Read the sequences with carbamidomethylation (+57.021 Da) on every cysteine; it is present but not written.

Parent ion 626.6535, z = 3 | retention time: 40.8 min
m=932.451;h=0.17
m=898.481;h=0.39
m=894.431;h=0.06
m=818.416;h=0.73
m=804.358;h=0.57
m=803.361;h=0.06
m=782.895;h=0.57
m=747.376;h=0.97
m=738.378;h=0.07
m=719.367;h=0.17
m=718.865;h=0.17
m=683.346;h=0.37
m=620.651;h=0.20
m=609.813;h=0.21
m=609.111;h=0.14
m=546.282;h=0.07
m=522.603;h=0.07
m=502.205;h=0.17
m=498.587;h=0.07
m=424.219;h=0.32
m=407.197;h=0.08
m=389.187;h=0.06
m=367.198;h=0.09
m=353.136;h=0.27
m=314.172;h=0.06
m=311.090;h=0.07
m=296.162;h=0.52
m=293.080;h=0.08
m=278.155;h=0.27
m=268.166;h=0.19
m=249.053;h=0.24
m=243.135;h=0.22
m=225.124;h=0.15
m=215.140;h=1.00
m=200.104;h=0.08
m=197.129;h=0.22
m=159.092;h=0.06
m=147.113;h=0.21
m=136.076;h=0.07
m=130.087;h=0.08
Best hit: ELAAGAFGTKKPNADEMK
How sure: 99%
Mods: none; Formula: C81H132N22O27S; Mass error: +1.8 ppm; Intensity explained: 69%; Bond coverage: 11 of 17; Protein: Helicase-like transcription factor (HLTF, Q14527); Position in protein: 979-996; Measured neutral mass: 1876.939 Da
Fragment annotation:
130.087: y1-NH3
147.113: y1
200.104: int(AAG)
215.140: a2
225.124: b2-H2O
243.135: b2
278.155: y2
296.162: b3-H2O
314.172: b3
367.198: b4-H2O
389.187: y3-H2O
407.197: y3
424.219: b5-H2O
609.813: y11²⁺
620.651: precursor-H2O³⁺
683.346: y12²⁺
718.865: y13²⁺
719.367: y13²⁺+i
738.378: y14-H2O²⁺
747.376: y14²⁺
782.895: y15²⁺
804.358: y7
932.451: y8

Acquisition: Sample: Homo sapiens. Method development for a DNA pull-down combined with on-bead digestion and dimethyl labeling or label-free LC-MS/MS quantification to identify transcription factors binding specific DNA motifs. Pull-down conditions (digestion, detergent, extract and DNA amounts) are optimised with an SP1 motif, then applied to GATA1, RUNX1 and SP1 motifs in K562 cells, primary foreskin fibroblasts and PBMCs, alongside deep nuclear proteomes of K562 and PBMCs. Sample conditions: treatment: SP1 motif DNA; method: label-free; reduction/alkylation: TCEP and MMTS. Proteolysis was carried out with trypsin. For these spectra the fragmentation method was HCD.